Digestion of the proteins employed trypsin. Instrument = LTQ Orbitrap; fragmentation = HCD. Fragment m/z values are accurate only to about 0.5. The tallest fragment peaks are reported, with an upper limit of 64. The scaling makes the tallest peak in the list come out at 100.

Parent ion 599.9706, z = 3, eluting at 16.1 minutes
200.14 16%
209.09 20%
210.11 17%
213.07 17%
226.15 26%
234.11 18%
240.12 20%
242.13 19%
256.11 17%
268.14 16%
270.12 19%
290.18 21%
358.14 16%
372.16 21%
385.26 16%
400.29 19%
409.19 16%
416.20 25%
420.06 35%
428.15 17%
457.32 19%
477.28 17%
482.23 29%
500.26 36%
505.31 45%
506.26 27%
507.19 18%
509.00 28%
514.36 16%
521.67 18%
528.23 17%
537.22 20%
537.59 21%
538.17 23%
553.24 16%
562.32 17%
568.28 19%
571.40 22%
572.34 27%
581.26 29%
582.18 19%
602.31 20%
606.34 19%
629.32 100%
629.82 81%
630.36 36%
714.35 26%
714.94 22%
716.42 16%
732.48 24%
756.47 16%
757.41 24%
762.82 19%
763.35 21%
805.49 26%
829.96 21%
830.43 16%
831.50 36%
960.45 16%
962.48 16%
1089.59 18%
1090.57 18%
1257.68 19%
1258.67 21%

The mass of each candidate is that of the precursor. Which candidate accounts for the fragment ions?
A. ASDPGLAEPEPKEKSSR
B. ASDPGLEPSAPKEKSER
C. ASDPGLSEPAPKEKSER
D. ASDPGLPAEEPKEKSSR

Answer: D
For the b and y ions, the match counts are 10 for A, 5 for B, 7 for C and 12 for D.

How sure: high
Explained peaks: 477.28 [y4], 606.34 [y5], 831.50 [y7], 416.20 [y7^2], 960.45 [y8], 1089.59 [y9], 581.26 [y10^2], 1257.68 [y11], 629.32 [y11^2], 714.35 [y13^2], 763.35 [y14^2], 428.15 [b5], 256.11 [b3-H2O], 420.06 [b9^2 or y11^3], 716.42 [y6-H2O or b14-H2O^2]